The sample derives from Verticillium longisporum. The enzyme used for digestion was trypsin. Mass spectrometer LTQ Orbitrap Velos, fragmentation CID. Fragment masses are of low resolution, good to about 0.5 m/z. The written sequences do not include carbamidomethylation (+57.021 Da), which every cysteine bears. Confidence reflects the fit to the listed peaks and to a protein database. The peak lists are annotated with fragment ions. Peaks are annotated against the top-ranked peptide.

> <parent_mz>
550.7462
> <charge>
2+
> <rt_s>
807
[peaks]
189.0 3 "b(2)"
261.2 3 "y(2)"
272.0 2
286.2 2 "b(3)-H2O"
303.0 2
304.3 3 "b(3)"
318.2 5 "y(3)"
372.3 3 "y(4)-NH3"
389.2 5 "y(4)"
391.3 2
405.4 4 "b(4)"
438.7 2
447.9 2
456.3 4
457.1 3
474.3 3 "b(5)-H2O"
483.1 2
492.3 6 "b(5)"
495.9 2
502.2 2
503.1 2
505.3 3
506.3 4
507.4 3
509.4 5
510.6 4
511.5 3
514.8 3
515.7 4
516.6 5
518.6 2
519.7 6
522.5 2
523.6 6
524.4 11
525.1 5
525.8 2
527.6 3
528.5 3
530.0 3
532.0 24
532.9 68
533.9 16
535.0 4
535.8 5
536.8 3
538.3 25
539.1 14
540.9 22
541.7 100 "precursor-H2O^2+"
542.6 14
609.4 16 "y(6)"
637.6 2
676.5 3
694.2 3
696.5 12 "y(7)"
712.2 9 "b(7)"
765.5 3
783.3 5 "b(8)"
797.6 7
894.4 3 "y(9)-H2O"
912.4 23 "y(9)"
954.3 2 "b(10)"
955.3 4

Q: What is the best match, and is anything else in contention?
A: STDTSGYAGNK (0.99)

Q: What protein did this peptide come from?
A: Pectinesterase (BN1708_004094, A0A0G4LVD8), residues 84 to 94 (not unique: other genes encoding it, 4).